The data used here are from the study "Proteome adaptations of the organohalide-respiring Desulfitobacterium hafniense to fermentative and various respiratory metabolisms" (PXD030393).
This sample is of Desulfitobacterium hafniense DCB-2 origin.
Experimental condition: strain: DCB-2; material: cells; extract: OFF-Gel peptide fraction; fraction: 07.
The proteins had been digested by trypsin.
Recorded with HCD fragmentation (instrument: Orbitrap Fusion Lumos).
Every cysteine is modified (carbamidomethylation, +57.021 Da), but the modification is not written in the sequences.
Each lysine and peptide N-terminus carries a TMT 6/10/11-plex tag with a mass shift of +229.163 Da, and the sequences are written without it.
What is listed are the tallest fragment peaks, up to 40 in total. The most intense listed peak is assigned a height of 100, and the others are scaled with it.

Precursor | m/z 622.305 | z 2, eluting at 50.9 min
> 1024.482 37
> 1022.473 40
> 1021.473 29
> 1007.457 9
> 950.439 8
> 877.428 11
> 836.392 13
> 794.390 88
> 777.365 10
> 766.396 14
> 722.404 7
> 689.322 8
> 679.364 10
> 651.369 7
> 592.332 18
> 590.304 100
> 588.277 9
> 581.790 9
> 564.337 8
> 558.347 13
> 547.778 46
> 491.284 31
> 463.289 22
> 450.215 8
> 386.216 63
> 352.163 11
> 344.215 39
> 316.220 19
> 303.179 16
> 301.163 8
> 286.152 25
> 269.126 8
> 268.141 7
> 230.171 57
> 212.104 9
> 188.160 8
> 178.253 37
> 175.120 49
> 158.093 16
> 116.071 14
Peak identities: {"y(1)": 175.120, "y(2)": 303.179, "y(3)": 450.215, "b(1)": 344.215, "b(2)": 491.284, "b(3)": 592.332, "b(4)": 679.364, "b(5)": 794.390, "y(1)-NH3": 158.093, "y(2)-NH3": 286.152, "y(3)-CH4SO": 386.216, "y(5)-CH4SO": 588.277, "y(6)-CH4SO": 689.322, "y(7)-CH4SO": 836.392, "b(5)-NH3": 777.365, "b(6)-CH4SO": 877.428, "a(1)": 316.220, "a(2)": 463.289, "a(3)": 564.337, "a(4)": 651.369, "a(5)": 766.396, "prec-CH4SO++": 590.304, "cleaved tag": 230.171}
Best candidate: NFTSDM[+15.9949]QR
Assignment confidence: 0.99
PTMs: oxidation on M6; Molecular formula: C48[13C]4H83N14[15N]O18S; Bond coverage: 7 of 7; Species: Desulfitobacterium hafniense; Order not fixed by the main ion series: none